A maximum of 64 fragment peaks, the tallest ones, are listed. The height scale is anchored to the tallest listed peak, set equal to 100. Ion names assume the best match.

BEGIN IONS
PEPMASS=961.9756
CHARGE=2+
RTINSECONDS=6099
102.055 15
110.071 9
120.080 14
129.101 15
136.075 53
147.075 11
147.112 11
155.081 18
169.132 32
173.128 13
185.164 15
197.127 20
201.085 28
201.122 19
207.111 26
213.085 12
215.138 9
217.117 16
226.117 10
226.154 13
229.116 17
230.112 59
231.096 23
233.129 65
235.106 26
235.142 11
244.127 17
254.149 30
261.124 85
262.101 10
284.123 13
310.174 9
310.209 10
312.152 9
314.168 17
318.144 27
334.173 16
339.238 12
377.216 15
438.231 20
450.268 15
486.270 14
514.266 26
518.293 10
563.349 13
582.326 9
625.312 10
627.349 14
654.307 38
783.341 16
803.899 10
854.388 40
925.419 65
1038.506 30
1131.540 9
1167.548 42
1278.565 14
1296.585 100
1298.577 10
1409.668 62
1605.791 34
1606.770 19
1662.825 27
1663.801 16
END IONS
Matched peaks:
147.112	y1 +K
310.174	y2 +Y
438.231	y4 +GA
654.307	y6 +SE
783.341	y7 +E
854.388	y8 +A
925.419	y9 +A
1038.506	y10 +I
1167.548	y11 +E
1296.585	y12 +E
1409.668	y13 +I
1605.791	y15 +PV
1662.825	y16 +G
261.124	b2 +M[Oxidation]L
318.144	b3 +G
514.266	b5 +PV
627.349	b6 +I
129.101	y1-H2O
1278.565	y12-H2O
197.127	b2-CH4SO
254.149	b3-CH4SO
450.268	b5-CH4SO
563.349	b6-CH4SO
233.129	a2
486.270	a5
155.081	int. GP
201.085	int. AE
207.111	int. AY-CO
235.106	int. AY
310.209	int. PVI
314.168	int. EIA
102.055	immonium E
136.075	immonium Y
Interpretation: M[Oxidation]LGPVIEEIAAESEGAYK (0.99)
Theoretical neutral mass: 1921.9343 Da | Precursor error: +1.2 ppm | Backbone bonds with an ion: 13 of 17 | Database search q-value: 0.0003 | Species: Blautia producta | Measured neutral mass: 1921.937 Da | Stretches of unproven order: M1-L2, P4-V5, S13-E14, G15-A16

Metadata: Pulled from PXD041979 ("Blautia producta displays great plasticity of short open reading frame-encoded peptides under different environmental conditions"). The sample under study is from Blautia producta ATCC 27340 = DSM 2950. These conditions combined YCFA or BHI medium, different pH values and supplements (yeast extract, short-chain fatty acids or LPS). Full proteomes and low-molecular-weight fractions (after acidic or basic depletion of large proteins) were analysed by bottom-up proteomics, and two conditions were also analysed by top-down proteomics. Cells were lysed by freeze-thaw in guanidine buffer. Large proteins were depleted by ACN precipitation with NaCl/TFA (acidic) or TEAB (basic). Samples were trypsin-digested for bottom-up C18 nanoLC-MS/MS (Q Exactive Plus, DDA HCD) or run intact by top-down C4 LC-FAIMS-MS/MS (Orbitrap Fusion Lumos). Digestion was done with trypsin. Tandem mass spectra were obtained by HCD.